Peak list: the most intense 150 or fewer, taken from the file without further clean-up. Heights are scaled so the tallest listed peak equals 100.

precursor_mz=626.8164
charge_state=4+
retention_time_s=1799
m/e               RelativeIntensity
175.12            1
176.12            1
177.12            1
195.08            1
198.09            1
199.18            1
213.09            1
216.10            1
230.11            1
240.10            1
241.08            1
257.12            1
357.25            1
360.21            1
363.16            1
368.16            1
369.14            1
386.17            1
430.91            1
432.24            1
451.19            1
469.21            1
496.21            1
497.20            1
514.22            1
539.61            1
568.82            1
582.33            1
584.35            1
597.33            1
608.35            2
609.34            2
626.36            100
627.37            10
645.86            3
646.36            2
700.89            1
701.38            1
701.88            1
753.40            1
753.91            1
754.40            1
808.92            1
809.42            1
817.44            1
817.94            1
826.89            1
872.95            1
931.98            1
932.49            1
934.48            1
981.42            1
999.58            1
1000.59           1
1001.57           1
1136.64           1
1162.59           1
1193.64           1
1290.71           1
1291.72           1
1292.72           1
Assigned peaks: {"357.25": "y3 +PIK", "999.58": "y8", "1136.64": "y9 +H", "568.82": "y9^2", "1193.64": "y10 +G", "597.33": "y10^2", "1290.71": "y11 +P", "645.86": "y11^2", "430.91": "y11^3", "753.40": "y13^2 +SQ", "817.44": "y14^2 +Q", "931.98": "y16^2 +TQ", "386.17": "b3 +QEQ", "514.22": "b4 +Q", "701.38": "y12-17^2", "808.92": "y14-17^2", "872.95": "y15-17^2", "240.10": "b2-18", "241.08": "b2-17", "368.16": "b3-18", "369.14": "b3-17", "496.21": "b4-18", "497.20": "b4-17", "230.11": "a2", "198.09": "int QS-18", "216.10": "int QS", "257.12": "int QQ", "646.36": "y11^2 M+1", "701.88": "y12-17^2 M+1", "753.91": "y13^2 M+1", "754.40": "y13^2 M+2", "809.42": "y14-17^2 M+1", "817.94": "y14^2 M+1", "932.49": "y16^2 M+1", "1000.59": "y8 M+1", "1291.72": "y11 M+1", "1292.72": "y11 M+2"}
Peptide call: QEQQQTQQSQPGHNQMLRPIK
Reliability: 0.99
Modified residues: none
Chemical formula: C103H170N36O35S
Calculated monoisotopic mass: 2503.2350 Da
Precursor mass error: +0.6 ppm
Bond coverage: 10 of 20
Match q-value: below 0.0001
Protein's organism: Mus musculus

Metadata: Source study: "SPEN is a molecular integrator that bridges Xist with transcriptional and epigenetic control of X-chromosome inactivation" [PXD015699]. The sample comes from Mus musculus. Sample details: material: nuclear extract; extract: GFP-trap immunoprecipitate. The digesting enzyme was trypsin. For these measurements the instrument was Q Exactive HF-X and fragmentation was done by HCD.